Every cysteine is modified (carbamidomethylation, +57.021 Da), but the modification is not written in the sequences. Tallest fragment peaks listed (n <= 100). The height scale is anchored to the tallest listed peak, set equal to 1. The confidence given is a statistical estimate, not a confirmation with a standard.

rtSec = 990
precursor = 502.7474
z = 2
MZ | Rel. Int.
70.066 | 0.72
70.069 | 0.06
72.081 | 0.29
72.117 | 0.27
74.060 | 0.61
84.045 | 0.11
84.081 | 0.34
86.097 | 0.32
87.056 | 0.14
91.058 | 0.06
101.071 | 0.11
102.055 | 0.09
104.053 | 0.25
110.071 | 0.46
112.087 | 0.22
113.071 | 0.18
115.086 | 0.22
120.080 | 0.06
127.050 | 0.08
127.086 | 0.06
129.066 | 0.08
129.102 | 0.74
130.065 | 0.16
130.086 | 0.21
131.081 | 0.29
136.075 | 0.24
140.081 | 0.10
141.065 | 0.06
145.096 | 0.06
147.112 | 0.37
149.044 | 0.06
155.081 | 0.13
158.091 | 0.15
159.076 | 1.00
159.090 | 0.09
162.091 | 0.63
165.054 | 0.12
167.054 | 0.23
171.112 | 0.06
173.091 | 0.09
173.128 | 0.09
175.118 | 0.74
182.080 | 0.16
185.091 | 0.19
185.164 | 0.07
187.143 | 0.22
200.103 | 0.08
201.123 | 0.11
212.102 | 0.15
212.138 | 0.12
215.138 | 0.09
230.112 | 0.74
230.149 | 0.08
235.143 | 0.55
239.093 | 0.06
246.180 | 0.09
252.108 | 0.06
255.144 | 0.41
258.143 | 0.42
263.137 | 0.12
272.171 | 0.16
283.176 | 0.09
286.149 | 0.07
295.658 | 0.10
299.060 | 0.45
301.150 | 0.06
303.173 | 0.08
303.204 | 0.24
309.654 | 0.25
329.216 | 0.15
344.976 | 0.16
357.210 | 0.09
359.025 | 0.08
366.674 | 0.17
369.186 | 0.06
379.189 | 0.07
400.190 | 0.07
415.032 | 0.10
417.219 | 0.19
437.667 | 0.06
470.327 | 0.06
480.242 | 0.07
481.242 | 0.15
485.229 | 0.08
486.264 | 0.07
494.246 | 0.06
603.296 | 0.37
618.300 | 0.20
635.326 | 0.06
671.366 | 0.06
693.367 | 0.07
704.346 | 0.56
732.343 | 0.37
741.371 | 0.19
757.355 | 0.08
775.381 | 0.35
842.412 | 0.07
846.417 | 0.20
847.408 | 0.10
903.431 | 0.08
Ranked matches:
- TGAATWNQR, 0.99
Elemental formula: C42H65N15O14
Precursor mass error: -3.3 ppm
Matched intensity: 33%
Backbone bonds with an ion: 8 of 8
Protein match: histidine kinase (NITMOv2_3271, A0A0K2GFN3)
Position in protein: 943-951
Organism: Nitrospira moscoviensis
Peak identities: a1+ at 74.060, immonium Q-NH3 at 84.045, immonium N at 87.056, immonium Q at 101.071, immonium R-NH3 at 112.087, a2+ at 131.081, b2-H2O+ at 141.065, y1-NH3+ at 158.091, b2+ at 159.076, immonium W at 159.090, y1+ at 175.118, internal GAA at 200.103, b3-H2O+ at 212.102, b3+ at 230.112, y2-NH3+ at 286.149, b4+ at 301.150, y2+ at 303.173, y6-H2O++ at 379.189, y3-NH3+ at 400.190, y3+ at 417.219, y4+ at 603.296, y5+ at 704.346, y6+ at 775.381, y7+ at 846.417, y8+ at 903.431

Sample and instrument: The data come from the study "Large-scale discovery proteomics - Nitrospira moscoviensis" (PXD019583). The biological material was derived from Nitrospira moscoviensis. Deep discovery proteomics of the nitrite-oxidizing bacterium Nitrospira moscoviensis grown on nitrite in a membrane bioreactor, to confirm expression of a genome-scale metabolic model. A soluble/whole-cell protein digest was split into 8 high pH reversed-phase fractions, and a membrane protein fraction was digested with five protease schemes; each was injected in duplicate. Digestion enzyme: trypsin. Data were collected on Q Exactive.